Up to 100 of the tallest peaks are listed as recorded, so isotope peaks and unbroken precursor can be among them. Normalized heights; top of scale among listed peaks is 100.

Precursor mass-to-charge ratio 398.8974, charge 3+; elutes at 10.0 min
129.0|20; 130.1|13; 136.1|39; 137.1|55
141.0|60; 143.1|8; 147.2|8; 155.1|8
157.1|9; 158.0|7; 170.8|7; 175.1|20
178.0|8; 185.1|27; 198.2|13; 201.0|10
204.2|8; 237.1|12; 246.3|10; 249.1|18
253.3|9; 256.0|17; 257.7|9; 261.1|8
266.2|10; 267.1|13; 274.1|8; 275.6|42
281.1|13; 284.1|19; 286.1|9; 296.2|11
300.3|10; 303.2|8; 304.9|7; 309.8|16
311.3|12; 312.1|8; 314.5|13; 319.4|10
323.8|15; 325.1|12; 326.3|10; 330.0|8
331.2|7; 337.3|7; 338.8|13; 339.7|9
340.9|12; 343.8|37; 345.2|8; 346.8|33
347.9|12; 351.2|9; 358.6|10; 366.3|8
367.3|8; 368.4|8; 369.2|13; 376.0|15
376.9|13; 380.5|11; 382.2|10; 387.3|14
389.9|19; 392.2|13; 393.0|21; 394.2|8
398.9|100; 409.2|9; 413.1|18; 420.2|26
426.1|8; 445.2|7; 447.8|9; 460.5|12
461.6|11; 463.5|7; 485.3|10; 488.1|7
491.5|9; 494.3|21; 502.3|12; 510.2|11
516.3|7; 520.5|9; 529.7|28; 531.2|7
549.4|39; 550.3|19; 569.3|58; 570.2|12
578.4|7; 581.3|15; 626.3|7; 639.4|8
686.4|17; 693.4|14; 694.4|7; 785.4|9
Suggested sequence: K[Label:13C(6)15N(2)]ASDVHEVR[Label:13C(6)15N(4)]K[Label:13C(6)15N(2)] 99%
Modified residues: a heavy SILAC label on K1, a heavy SILAC label on R9 and a heavy SILAC label on K10
Precursor mass error: -1.9 ppm
Matched intensity: 19%
Cleavages seen: 7 of 9
Source protein: Pyruvate kinase PKM (PKM, P14618)
Protein's organism: Homo sapiens
Observed mass: 1193.670 Da
Residues the ladder does not order: S3-D4, V8-R9
Fragment matches:
y(1) 155.1
y(3) 420.2
y(4) 549.4
y(5) 686.4
y(5)²⁺ 343.8
y(6) 785.4
y(8)²⁺ 494.3
y(9)²⁺ 529.7
b(6)²⁺ 323.8
y(1)-H2O 137.1
a(3) 267.1
y(4) M+1 550.3

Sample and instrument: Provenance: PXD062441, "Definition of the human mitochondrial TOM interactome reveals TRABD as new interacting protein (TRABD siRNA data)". The material is from Homo sapiens. Conditions of this sample: strain: HEK293 Flp-In T-REx; material: whole cell lysate; medium: SILAC DMEM high glucose with 10% dialyzed FBS; time: 72 h after siRNA transfection; silac mix: TRABD siRNA versus non-targeting siRNA. The digestion used trypsin. The instrument was Orbitrap Ascend, and the fragmentation method was HCD. Fragment masses are of low resolution, good to about 0.5 m/z.